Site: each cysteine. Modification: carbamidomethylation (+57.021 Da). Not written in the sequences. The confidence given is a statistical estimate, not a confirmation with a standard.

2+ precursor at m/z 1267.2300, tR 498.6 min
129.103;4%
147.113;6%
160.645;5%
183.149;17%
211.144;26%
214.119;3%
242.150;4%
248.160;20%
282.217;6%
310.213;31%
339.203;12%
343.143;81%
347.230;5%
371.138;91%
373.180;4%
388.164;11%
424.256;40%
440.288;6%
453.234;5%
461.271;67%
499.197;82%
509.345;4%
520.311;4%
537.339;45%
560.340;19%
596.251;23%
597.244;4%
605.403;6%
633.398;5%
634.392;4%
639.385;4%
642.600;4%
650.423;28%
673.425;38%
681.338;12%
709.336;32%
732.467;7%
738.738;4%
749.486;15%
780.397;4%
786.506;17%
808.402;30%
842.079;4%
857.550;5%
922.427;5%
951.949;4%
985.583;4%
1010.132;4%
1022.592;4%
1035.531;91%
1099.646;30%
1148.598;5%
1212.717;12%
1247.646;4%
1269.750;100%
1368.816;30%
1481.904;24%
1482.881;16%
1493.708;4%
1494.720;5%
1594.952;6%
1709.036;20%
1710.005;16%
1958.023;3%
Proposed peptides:
1) CGGIQPLVNLLVGINQALLVNVTK (prob. 99%)
Calculated monoisotopic mass: 2532.4462 Da | Protein's organism: Homo sapiens | Neutral mass: 2532.445 Da | Order taken from the database: C1-I4, Q5-V8, N9-L10, N15-Q16
Peak annotations:
ion	m/z
y1	147.113
y2	248.160
y3	347.230
y4	461.271
y5	560.340
y6	673.425
y7	786.506
y8	857.550
y10	1099.646
y11	1212.717
y12	1269.750
y13	1368.816
y14	1481.904
y16	1709.036
b4	388.164
y1-H2O	129.103
b5-NH3	499.197
b6-NH3	596.251
b7-NH3	709.336
b8-NH3	808.402
b10-NH3	1035.531
internal PL-CO	183.149
internal PL	211.144
internal VN	214.119
internal IQ	242.150
internal PLV	310.213
internal IQP	339.203
internal PLVN	424.256
internal LVNL	440.288
internal PLVNL	537.339
internal PLVNLL	650.423

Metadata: The sample material stems from Homo sapiens. Recorded for this sample: material: ejaculated spermatozoa. Enzyme used for proteolysis: trypsin. Fragmentation used: HCD.